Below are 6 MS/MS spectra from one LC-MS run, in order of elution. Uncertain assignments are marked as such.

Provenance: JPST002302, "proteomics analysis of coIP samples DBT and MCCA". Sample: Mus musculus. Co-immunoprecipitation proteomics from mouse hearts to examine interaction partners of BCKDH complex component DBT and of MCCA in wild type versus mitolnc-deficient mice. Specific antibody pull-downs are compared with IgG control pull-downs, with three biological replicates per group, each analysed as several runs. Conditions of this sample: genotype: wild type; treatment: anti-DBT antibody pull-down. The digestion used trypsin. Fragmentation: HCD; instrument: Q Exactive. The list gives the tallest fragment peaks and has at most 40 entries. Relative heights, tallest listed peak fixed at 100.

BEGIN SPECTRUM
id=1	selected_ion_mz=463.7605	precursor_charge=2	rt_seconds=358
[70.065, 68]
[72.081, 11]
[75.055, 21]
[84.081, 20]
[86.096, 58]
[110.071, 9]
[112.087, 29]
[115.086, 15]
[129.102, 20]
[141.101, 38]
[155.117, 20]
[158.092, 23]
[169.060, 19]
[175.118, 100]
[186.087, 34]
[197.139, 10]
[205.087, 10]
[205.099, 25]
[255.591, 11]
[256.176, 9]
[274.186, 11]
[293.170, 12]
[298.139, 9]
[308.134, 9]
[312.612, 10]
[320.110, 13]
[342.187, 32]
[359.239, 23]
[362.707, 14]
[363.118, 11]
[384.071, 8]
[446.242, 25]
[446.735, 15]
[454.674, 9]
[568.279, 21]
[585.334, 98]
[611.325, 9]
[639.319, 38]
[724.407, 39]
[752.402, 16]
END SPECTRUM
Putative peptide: GQRPEAIR
Certainty: 95%
Other possibilities: none found
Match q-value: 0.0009; Residues the ladder does not order: G1-Q2, P4-E5
Peak annotations: 175.118 y1, 359.239 y3, 585.334 y5, 293.170 y5²⁺, 186.087 b2, 342.187 b3, 568.279 b5, 639.319 b6, 752.402 b7, 724.407 y6-NH3, 362.707 y6-NH3²⁺, 169.060 b2-NH3, 158.092 a2, 611.325 a6, 298.139 int. PEA, 70.065 immonium P, 86.096 immonium L/I, 112.087 immonium R-NH3

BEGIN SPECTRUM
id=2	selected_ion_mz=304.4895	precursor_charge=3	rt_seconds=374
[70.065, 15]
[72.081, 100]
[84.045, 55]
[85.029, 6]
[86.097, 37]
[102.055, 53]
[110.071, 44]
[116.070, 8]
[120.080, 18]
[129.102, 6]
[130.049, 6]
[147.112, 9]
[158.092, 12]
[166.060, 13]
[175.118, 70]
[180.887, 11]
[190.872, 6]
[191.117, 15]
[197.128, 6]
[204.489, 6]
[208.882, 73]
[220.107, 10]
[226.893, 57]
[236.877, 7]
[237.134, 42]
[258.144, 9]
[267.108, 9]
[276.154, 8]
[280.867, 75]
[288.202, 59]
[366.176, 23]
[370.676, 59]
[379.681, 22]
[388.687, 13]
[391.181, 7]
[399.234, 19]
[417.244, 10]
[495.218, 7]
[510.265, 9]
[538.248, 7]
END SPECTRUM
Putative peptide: VHEEEIR
Certainty: 99%
Other possibilities: none found
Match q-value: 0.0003; Residues the ladder does not order: V1-H2
Peak annotations: 175.118 y1, 288.202 y2, 417.244 y3, 237.134 b2, 366.176 b3, 495.218 b4, 158.092 y1-NH3, 399.234 y3-H2O, 267.108 int. HE, 72.081 immonium V, 84.045 immonium E-H2O, 86.097 immonium L/I, 102.055 immonium E, 110.071 immonium H

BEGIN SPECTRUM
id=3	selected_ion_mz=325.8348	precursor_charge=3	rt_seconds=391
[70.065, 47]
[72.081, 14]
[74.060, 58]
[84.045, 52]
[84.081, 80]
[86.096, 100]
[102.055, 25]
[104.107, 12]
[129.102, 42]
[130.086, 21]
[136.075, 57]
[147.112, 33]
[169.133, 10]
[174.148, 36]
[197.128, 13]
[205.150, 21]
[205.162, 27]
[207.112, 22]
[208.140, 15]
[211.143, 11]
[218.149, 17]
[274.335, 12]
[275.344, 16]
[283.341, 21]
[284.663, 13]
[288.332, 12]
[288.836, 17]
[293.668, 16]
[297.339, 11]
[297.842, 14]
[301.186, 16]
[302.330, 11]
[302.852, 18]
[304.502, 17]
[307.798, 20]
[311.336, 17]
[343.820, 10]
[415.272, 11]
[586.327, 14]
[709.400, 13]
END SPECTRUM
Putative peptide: M(ox)ELERPGK
Certainty: 90%
Other possibilities: none found
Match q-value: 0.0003; Residues the ladder does not order: M1-L3, E4-R5, P6-G7
Peak annotations: 147.112 y1, 74.060 y1²⁺, 301.186 y3, 586.327 y5, 293.668 y5²⁺, 129.102 y1-H2O, 130.086 y1-NH3, 284.663 y5-H2O²⁺, 304.502 precursor-CH4SO³⁺, 70.065 immonium P, 84.045 immonium E-H2O, 84.081 immonium K-NH3, 86.096 immonium L/I, 102.055 immonium E

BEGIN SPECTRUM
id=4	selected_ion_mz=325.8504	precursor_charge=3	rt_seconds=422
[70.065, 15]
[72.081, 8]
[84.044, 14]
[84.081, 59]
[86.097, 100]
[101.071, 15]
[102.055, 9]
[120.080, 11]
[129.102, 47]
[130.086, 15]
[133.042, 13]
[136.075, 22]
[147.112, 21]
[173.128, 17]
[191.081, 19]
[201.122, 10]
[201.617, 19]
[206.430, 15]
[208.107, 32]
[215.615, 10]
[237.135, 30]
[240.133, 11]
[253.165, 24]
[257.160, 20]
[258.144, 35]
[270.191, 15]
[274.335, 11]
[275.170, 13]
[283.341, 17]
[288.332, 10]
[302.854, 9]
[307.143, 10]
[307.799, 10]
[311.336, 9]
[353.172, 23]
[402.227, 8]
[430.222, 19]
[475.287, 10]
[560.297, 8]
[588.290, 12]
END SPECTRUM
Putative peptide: LRC(cam)ASIQK
Certainty: 99%
Other possibilities: none found
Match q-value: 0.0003; Residues the ladder does not order: L1-R2
Peak annotations: 147.112 y1, 275.170 y2, 475.287 y4, 270.191 b2, 430.222 b3, 215.615 b3²⁺, 588.290 b5, 129.102 y1-H2O, 130.086 y1-NH3, 257.160 y2-H2O, 258.144 y2-NH3, 253.165 b2-NH3, 402.227 a3, 560.297 a5, 84.044 immonium Q-NH3, 84.081 immonium K-NH3, 86.097 immonium L/I, 101.071 immonium Q, 133.042 immonium C(cam)

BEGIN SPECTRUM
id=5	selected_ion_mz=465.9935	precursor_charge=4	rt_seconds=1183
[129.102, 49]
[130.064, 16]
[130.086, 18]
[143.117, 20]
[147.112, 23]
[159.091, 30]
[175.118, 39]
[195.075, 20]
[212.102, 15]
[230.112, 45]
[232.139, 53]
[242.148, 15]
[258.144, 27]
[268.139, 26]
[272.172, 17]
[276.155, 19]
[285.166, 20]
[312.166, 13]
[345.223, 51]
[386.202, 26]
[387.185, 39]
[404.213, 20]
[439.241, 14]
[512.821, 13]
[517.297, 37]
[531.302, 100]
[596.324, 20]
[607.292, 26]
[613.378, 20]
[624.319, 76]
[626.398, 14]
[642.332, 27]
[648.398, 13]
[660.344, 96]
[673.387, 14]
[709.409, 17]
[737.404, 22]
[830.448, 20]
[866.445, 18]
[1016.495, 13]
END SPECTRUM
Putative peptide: TQFGDKIHNFGVIQEK
Certainty: 90%
Other possibilities: none found
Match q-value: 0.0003; Residues the ladder does not order: T1-Q2, F3-F10, G11-V12
Peak annotations: 147.112 y1, 276.155 y2, 404.213 y3, 517.297 y4, 673.387 y6, 230.112 b2, 129.102 y1-H2O, 130.086 y1-NH3, 258.144 y2-H2O, 386.202 y3-H2O, 387.185 y3-NH3, 212.102 b2-H2O

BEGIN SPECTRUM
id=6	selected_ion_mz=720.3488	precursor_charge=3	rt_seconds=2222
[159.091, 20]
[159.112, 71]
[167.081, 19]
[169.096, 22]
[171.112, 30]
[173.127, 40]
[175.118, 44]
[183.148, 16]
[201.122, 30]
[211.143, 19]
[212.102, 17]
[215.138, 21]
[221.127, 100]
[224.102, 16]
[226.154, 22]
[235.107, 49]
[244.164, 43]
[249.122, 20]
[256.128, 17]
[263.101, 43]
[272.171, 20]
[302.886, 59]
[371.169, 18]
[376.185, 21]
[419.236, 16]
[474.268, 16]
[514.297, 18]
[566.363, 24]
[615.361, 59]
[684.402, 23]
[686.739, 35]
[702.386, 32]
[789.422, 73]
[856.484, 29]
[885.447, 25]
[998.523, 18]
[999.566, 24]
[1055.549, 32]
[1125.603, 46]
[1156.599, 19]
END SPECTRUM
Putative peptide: not identified